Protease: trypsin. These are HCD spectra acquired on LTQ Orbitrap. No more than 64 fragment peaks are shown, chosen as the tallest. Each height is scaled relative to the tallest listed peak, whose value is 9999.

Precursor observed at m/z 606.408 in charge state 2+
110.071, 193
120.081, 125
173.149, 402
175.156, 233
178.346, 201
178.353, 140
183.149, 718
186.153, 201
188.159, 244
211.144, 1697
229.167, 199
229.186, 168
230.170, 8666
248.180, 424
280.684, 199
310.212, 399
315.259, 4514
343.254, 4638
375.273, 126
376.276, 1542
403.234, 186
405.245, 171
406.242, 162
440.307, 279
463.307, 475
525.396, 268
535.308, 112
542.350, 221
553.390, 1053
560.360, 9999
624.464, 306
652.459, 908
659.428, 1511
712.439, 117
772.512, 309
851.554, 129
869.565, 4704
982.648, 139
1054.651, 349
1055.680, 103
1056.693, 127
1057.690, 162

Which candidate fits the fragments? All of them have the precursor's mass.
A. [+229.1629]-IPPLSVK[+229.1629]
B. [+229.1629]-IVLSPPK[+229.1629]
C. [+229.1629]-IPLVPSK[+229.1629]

[+229.1629]-IPLVPSK[+229.1629], choice C. Compare the matched b and y ions: 5 for A, 3 for B and 10 for C.

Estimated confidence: good, 90%
Also possible: [+229.1629]-LPLVPSK[+229.1629] (speculative, 5%)
Matched peaks (first sequence): internal PL-CO = 183.15 | internal PL = 211.14 | intact tag = 230.17 | internal PLV = 310.21 | a1 = 315.26 | b1 = 343.25 | y1 = 376.28 | b2 = 440.31 | y2 = 463.31 | a3 = 525.40 | y3-H2O = 542.35 | b3 = 553.39 | y3 = 560.36 | a4 = 624.46 | b4 = 652.46 | y4 = 659.43 | y5 = 772.51 | y6-H2O = 851.55 | y6 = 869.57